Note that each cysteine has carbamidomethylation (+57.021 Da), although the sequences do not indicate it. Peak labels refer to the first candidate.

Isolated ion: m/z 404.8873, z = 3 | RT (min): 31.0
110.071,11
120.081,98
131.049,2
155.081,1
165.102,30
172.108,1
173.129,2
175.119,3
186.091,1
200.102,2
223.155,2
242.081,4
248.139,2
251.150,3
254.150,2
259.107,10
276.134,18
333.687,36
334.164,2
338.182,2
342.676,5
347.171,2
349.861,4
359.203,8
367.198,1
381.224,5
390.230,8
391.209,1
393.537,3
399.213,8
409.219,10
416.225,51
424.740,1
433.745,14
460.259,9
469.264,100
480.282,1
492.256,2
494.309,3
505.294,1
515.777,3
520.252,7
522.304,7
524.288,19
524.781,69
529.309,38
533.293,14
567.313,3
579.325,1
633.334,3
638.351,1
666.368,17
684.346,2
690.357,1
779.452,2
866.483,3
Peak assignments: 469.264 y9++; 120.081 imm F; 524.781 y10-NH3++; 416.225 y4; 529.309 y5; 333.687 y6++; 524.288 y10-H2O++; 276.134 b2; 666.368 y6; 433.745 y8++; 533.293 y10++; 110.071 imm H; 259.107 b2-NH3; 409.219 int(ASIH); 460.259 y9-H2O++; 359.203 y3; 390.230 y7++; 342.676 b6++; 381.224 y7-H2O++; 251.150 int(IH); 175.119 y1; 866.483 y8; 334.164 b6-NH3++; 338.182 int(SIH); 779.452 y7; 347.171 b3; 223.155 int(IH-CO); 248.139 a2; 684.346 b6; 200.102 y4-NH3++; 155.081 int(GP); 424.740 y8-H2O++
Ranking: {"FQASIHLGPSR": "99%"}
Residues the ladder does not order: P9-S10

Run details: Fragmentation by HCD. The sample consists of synthetic peptides.